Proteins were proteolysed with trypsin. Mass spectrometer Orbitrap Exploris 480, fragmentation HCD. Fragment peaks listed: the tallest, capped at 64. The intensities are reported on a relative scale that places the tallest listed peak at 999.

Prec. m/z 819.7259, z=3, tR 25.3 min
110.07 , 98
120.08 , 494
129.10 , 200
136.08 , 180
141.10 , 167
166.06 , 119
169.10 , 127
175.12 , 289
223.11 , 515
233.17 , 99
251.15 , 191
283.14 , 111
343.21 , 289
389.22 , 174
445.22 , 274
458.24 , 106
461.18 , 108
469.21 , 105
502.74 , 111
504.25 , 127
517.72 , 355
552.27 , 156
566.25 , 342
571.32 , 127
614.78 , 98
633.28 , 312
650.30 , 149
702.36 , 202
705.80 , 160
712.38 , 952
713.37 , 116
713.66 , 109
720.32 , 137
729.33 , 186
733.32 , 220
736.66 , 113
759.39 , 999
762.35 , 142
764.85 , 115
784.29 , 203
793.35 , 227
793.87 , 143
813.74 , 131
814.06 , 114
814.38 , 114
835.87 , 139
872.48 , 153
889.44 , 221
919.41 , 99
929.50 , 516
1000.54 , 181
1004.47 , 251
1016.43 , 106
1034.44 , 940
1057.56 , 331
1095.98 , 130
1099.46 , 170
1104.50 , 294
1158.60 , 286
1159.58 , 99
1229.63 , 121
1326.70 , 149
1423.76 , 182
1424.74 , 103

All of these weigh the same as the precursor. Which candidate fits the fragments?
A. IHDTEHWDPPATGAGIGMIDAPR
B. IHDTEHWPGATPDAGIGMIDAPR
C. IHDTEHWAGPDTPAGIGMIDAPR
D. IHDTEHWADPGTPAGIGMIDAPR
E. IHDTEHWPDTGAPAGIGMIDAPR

A fits best.

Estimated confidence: 0.99
Peak identities:
ion	m/z
Imm-H	110.07
internal-PA-CO	141.10
internal-PA	169.10
y1	175.12
b2	251.15
y3	343.21
y4	458.24
b8^2	517.72
b9^2	566.25
y5	571.32
b10^2	614.78
b11^2	650.30
y6	702.36
y15^2	712.38
b13-H2O^2	720.32
b13^2	729.33
b6	733.32
y7	759.39
b14^2	764.85
b15^2	793.35
prec-NH3^3	814.06
y8	872.48
b7	919.41
y9	929.50
y10	1000.54
b8-H2O	1016.43
b8	1034.44
y11	1057.56
y12	1158.60
y13	1229.63
y14	1326.70
y15	1423.76